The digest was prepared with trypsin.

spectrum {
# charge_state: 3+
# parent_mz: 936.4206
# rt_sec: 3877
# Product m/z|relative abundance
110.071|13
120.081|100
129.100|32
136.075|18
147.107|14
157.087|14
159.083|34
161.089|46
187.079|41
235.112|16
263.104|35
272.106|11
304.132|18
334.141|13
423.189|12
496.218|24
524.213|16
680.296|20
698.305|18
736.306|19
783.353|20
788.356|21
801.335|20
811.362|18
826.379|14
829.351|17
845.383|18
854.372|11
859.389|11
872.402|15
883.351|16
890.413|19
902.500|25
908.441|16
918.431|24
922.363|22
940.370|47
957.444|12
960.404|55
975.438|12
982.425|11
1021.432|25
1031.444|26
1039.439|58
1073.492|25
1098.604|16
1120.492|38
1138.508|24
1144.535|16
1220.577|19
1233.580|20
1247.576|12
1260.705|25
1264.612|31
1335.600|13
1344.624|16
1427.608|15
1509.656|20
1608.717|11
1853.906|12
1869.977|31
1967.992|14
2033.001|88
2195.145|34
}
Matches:
- GVM[+15.9949]GYTEDAVVSSDFLGDTHSSIFDAA [0.90]
Chemical formula: C121H179N29O46S; Calculated monoisotopic mass: 2806.2280 Da; Matched intensity: 32%; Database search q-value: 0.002; Stretches of unproven order: G1-M3, G4-Y5, T6-A9, S12-D14, G17-I23, F24-A27
Fragment matches:
423.189  y4
1120.492  y11
1233.580  y12 +L
304.132  b3 +GVM[+15.9949]
524.213  b5 +GY
940.370  b9
1039.439  b10 +V
1138.508  b11 +V
1427.608  b14 +SSD
736.306  b7-H2O
922.363  b9-H2O
975.438  b10-CH4SO
1021.432  b10-H2O
496.218  a5
334.141  internal-FDA
110.071  Imm-H
120.081  Imm-F
136.075  Imm-Y